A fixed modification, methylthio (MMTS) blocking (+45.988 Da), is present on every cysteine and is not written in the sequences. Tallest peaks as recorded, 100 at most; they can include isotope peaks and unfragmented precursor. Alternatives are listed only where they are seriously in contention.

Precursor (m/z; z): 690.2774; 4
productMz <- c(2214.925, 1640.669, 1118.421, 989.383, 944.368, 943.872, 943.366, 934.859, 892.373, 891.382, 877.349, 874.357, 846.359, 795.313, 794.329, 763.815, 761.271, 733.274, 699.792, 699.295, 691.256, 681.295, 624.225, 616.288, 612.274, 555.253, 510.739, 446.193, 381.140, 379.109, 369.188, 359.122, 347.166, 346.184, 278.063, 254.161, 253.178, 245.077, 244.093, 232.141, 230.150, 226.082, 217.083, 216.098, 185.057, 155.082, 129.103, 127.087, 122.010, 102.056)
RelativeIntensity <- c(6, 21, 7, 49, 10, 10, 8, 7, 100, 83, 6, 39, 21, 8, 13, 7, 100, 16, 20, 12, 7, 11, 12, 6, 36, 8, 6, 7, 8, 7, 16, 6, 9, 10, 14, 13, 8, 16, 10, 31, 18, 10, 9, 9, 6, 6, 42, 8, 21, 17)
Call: RPDGEGCIDENECQTKPGICENGR (high, 99%)
Chemical formula: C105H172N34O41S6
Mass error: +2.2 ppm
Cleavages seen: 15 of 23
Source protein: Fibrillin-1 (Fbn1, Q61554)
Location: 2285-2308
Species: Mus musculus
Stretches of unproven order: R1-P2, G4-E5, C13-K16, G18-I19, C20-E21, G23-R24
Peak annotations:
  761.271 b7
  891.382 y8
  989.383 b9
  874.357 b8
  612.274 b6
  232.141 y2
  1640.669 y14
  846.359 a8
  699.792 y12++ isotope
  230.150 int. TK
  102.056 imm E
  733.274 a7
  369.188 b3
  245.077 int. DE
  278.063 int. CQ
  254.161 b2
  794.329 y7
  624.225 y5
  699.295 y12++
  244.093 int. EN
  226.082 int. EN-H2O
  346.184 y3
  216.098 int. EN-CO
  217.083 int. DE-CO
  381.140 b7++
  555.253 b5
  127.087 int. PG-CO
  1118.421 b10
  446.193 y8++
  763.815 y13++
  379.109 int. CQT
  359.122 int. DEN
  616.288 y11-NH3++
  155.082 int. PG

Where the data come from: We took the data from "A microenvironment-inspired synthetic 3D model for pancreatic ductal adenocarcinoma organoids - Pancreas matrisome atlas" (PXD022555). Sample source (organism): Mus musculus. Digestion protease: trypsin. Spectra from Q Exactive HF-X.